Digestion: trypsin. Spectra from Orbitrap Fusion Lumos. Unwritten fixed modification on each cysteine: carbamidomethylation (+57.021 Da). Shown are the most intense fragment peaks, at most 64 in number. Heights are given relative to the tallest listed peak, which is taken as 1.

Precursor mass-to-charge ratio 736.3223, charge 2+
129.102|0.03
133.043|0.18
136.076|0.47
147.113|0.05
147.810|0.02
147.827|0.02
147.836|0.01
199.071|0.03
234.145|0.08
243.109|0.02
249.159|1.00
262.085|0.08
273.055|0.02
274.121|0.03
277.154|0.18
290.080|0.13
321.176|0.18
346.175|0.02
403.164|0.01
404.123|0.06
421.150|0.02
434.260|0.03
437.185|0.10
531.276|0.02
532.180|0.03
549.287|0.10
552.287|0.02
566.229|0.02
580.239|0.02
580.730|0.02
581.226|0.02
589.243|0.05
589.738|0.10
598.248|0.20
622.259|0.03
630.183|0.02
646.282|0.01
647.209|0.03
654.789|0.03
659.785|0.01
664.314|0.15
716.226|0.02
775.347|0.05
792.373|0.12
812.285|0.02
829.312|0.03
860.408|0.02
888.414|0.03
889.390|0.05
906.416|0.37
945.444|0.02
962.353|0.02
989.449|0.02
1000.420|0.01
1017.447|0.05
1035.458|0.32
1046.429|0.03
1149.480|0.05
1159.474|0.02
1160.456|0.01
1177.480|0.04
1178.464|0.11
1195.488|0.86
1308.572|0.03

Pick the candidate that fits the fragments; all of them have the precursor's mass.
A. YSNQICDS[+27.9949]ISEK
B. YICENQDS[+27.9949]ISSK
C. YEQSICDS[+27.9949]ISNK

Candidate B: YICENQDS[+27.9949]ISSK. The b and y ion matches total 3 for A, 16 for B and 3 for C.

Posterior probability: 90%
Marked peaks: 147.113 y1, 234.145 y2, 321.176 y3, 434.260 y4, 549.287 y5, 664.314 y6, 792.373 y7, 906.416 y8, 1035.458 y9, 1195.488 y10, 598.248 y10^2, 1308.572 y11, 654.789 y11^2, 277.154 b2, 437.185 b3, 566.229 b4, 129.102 y1-18, 531.276 y5-18, 775.347 y7-17, 889.390 y8-17, 1017.447 y9-18, 1177.480 y10-18, 1178.464 y10-17, 589.243 y10-18^2, 589.738 y10-17^2, 646.282 y11-17^2, 249.159 a2, 243.109 internal-NQ, 262.085 internal-CE-28, 274.121 internal-IC, 290.080 internal-CE, 403.164 internal-ICE, 404.123 internal-CEN, 532.180 internal-CENQ, 133.043 imm(C(cam)), 136.076 imm(Y)